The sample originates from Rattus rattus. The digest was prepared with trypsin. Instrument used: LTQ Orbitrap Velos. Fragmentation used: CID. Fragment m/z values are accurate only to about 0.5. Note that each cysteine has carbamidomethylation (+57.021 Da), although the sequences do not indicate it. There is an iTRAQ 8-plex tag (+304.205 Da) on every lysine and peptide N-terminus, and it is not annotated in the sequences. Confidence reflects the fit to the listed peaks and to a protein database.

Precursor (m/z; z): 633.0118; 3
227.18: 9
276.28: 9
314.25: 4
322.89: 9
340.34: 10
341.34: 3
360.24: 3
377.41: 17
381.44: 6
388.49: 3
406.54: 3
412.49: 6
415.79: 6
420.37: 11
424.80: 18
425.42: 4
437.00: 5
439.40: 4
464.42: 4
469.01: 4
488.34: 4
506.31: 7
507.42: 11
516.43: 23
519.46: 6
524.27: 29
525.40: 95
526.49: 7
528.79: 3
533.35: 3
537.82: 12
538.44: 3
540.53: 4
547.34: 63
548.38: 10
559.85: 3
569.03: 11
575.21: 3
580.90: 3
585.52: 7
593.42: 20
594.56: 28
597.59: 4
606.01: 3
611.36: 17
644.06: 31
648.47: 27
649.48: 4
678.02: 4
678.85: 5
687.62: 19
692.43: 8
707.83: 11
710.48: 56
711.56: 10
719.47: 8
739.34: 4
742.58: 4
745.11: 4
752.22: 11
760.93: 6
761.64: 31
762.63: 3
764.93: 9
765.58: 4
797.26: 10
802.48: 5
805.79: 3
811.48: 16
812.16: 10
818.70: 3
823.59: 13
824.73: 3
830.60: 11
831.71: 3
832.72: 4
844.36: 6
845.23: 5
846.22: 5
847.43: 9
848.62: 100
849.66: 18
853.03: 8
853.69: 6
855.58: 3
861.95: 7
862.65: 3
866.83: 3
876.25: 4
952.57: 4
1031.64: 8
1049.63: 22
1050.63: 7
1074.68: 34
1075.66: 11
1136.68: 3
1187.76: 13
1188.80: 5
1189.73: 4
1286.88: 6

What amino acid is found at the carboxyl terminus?
Residue: arginine (R).

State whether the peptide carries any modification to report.
Yes, it is modified: oxidation on M11.

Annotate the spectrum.
276.28 = y2; 377.41 = y3; 524.27 = y4; 611.36 = y5; 710.48 = y6; 823.59 = y7; 412.49 = y7^2; 952.57 = y8; 1049.63 = y9; 525.40 = y9^2; 1136.68 = y10; 569.03 = y10^2; 519.46 = b2; 648.47 = b3; 848.62 = b5; 424.80 = b5^2; 1074.68 = b7; 537.82 = b7^2; 1187.76 = b8; 594.56 = b8^2; 1286.88 = b9; 644.06 = b9^2; 687.62 = b10^2; 811.48 = b12^2; 360.24 = y3-NH3; 506.31 = y4-H2O; 593.42 = y5-H2O; 692.43 = y6-H2O; 1031.64 = y9-H2O; 516.43 = y9-H2O^2; 830.60 = b5-H2O; 752.22 = b11-H2O^2; 853.03 = b13-H2O^2; 649.48 = b3 13C; 711.56 = y6 13C; 824.73 = y7 13C; 831.71 = b5-H2O 13C; 849.66 = b5 13C; 1050.63 = y9 13C; 1075.66 = b7 13C; 1188.80 = b8 13C

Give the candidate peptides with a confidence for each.
TLELSPELVSM[Oxidation]TTR
Match probability: 99%
Other possibilities: none found

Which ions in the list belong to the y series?
y2, y3, y4, y5, y6, y7, y8, y9 and y10.

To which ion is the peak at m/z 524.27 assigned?
The ion y4 accounts for m/z 524.27: the last 4 residues (MTTR), charge 1+.

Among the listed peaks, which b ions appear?
b2, b3, b5, b7, b8, b9, b10 and b12.

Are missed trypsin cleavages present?
No site was missed.